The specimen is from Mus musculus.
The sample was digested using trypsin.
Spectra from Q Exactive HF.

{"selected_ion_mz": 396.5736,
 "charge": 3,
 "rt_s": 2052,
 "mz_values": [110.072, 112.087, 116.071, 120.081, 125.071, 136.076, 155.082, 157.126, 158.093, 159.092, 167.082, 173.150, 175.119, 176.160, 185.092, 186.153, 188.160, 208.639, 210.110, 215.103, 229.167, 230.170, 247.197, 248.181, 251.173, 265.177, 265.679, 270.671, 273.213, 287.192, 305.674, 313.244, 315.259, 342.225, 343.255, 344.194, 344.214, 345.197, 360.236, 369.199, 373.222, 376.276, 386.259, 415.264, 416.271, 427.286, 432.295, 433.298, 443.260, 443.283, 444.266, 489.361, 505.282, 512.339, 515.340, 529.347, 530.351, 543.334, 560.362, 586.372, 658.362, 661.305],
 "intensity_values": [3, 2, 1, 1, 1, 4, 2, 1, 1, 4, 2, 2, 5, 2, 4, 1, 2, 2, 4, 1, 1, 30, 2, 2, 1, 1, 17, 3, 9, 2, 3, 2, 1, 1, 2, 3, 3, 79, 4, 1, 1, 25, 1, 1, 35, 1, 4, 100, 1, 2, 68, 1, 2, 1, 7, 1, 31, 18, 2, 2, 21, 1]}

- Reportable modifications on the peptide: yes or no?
  Yes, specifically a TMT 6/10/11-plex tag on the N-terminus and a TMT 6/10/11-plex tag on K7.

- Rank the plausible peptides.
  (tmt)-DVVDPGK(tmt) (99%)

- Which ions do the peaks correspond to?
  376.276	y1
433.298	y2
530.351	y3
265.679	y3++
345.197	b1
444.266	b2
543.334	b3
658.362	b4
208.639	y2-NH3++
512.339	y3-H2O
416.271	a2
515.340	a3
155.082	PG internal
215.103	VD internal
230.170	intact tag

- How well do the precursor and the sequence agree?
  The error is +2.2 ppm, given a calculated m/z of 396.5727.

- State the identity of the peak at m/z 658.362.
  m/z 658.362 corresponds to b4, i.e. the first 4 residues (DVVD), charge 1+.